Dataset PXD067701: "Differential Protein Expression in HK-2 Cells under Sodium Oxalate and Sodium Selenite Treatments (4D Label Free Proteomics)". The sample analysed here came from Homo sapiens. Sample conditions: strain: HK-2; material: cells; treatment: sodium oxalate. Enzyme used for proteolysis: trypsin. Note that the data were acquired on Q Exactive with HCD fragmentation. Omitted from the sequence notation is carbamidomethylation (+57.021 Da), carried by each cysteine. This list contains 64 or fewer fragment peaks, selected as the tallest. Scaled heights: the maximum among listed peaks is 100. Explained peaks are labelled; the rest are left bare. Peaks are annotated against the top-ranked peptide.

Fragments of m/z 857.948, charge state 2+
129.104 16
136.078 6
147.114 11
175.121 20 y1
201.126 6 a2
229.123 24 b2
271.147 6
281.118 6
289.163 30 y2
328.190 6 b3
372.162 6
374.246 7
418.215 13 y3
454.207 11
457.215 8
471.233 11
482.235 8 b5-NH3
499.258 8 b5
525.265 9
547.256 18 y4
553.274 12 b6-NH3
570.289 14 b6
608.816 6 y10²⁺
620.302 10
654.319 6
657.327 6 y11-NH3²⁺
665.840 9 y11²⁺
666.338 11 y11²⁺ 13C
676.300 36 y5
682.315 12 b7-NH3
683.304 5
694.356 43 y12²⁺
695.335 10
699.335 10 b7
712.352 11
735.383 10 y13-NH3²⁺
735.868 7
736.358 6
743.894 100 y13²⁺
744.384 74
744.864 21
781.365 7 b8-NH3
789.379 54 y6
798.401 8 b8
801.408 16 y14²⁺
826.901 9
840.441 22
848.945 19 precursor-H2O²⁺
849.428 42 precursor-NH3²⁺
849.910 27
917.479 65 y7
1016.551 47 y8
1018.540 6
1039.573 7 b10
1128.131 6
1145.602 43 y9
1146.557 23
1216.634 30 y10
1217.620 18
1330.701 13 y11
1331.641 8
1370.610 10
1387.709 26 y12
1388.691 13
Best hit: LDVGNAEVKLEEENR
Estimated confidence: confident, 99%
Modifications: none | Formula: C71H119N21O28 | Calculated monoisotopic mass: 1713.8533 Da | Protein: B-cell receptor-associated protein 31 (BCAP31, P51572) | Residues: 168-182 | Protein's organism: Homo sapiens | Stretches of unproven order: none